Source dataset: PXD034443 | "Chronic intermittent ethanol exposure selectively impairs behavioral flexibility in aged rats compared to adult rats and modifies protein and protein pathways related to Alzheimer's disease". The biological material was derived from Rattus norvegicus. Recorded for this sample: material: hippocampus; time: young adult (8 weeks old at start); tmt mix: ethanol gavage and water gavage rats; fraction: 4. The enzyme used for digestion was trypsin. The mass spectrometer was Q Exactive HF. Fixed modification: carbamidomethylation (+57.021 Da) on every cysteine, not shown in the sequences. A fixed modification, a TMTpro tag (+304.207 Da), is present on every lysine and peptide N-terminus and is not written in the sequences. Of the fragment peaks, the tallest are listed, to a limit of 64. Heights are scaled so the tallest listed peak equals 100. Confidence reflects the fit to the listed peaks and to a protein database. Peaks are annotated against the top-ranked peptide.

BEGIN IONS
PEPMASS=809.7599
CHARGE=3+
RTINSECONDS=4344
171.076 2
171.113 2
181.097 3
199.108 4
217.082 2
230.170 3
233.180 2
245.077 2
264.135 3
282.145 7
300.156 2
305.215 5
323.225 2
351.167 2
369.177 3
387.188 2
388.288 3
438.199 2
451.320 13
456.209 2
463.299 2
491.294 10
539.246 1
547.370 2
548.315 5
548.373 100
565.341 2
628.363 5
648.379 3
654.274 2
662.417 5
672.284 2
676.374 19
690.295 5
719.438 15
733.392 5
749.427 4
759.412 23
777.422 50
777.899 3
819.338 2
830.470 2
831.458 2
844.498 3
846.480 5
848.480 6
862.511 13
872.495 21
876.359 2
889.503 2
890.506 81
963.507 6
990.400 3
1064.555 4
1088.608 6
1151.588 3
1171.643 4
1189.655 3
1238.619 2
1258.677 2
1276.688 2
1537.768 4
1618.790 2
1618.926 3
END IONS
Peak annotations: 171.11 is internal-PT-CO, 181.10 is internal-PT-H2O, 199.11 is internal-PT, 217.08 is internal-TD, 245.08 is internal-DE, 282.15 is internal-PTT-H2O, 300.16 is internal-PTT, 305.22 is cleaved tag, 387.19 is internal-PTTS, 451.32 is y1, 463.30 is a1, 491.29 is b1, 548.32 is b2, 548.37 is y2, 648.38 is a3, 662.42 is y3, 676.37 is b3, 719.44 is y4, 749.43 is a4, 759.41 is b4-H2O, 777.42 is b4, 830.47 is y5-H2O, 831.46 is y5-NH3, 848.48 is y5, 862.51 is a5, 872.50 is b5-H2O, 890.51 is b5, 963.51 is y6, 1064.56 is y7, 1088.61 is b7, 1151.59 is y8, 1171.64 is b8-H2O, 1189.66 is b8, 1238.62 is y9, 1258.68 is b9-H2O, 1276.69 is b9, 1537.77 is y12
Possible peptides:
  WGQTLPTTSSTDEGNPK (almost certain)
Calculated mass: 2426.2575 Da
Error: +0.2 ppm
Backbone bonds with an ion: 15 of 16
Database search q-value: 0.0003
Observed mass: 2426.258 Da
Residues the ladder does not order: P6-T7